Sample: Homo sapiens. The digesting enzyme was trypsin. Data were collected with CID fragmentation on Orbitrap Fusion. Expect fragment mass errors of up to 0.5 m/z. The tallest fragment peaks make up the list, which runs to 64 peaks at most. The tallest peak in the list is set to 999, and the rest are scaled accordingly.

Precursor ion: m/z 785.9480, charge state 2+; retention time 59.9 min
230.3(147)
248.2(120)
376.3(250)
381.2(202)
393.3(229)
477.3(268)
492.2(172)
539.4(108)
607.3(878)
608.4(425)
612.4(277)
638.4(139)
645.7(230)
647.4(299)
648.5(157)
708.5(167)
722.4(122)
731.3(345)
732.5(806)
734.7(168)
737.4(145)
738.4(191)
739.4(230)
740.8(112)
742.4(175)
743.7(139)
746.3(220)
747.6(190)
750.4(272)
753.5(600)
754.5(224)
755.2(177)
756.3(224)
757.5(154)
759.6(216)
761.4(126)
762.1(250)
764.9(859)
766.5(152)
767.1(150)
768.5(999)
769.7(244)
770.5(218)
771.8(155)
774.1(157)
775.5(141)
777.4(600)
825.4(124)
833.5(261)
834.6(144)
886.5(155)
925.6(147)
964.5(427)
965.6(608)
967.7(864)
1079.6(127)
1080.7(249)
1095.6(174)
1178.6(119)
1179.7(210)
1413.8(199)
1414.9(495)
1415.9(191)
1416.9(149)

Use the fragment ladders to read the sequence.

The neutral mass is 1569.881 Da for the 2+ precursor at m/z 785.9480.

y series, C-terminal residue first, counted from water plus a proton (19.018):
y1 376.3: +357.3 = K(+229.16)
y2 477.3: +101.0 = T
y(n) 647.4: +170.1 = possibly A + V, or G + L/I (order not shown)
y(n) 833.5: +186.1 = possibly W, or A + D, or E + G, or S + V (order not shown)
y(n) 964.5: +131.0 = M
y(n) 1079.6: +115.1 = D
y(n) 1178.6: +99.0 = V
Whole peptide (MH+) minus the last y ion: 392.3 = Y with the terminal +229.16

b ladder, starting at 1.007 for a proton, read from the N-terminus:
b1 393.3: +392.3 = Y with the terminal +229.16
b2 492.2: +98.9 = V
b3 607.3: +115.1 = D
b4 738.4: +131.1 = M
b5 825.4: +87.0 = S

b 825.4 plus y 647.4 differs from the neutral mass plus two protons by 99.1 = V

Result: (tmt)-YVDMSV[gap 170.1]TK(tmt), incomplete where a mass is shown.

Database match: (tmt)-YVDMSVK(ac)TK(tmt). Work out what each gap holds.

- K(ac): calculated 170.106, observed 170.1
Its calculated mass is 1569.884 Da, and the precursor gives 1569.881.

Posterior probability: 0.99
Peak assignments: 376.3 -> y1; 393.3 -> b1; 477.3 -> y2; 492.2 -> b2; 607.3 -> b3; 608.4 -> b3 13C; 647.4 -> y3; 648.5 -> y3 13C; 738.4 -> b4; 825.4 -> b5; 833.5 -> y5; 834.6 -> y5 13C; 964.5 -> y6; 1079.6 -> y7; 1178.6 -> y8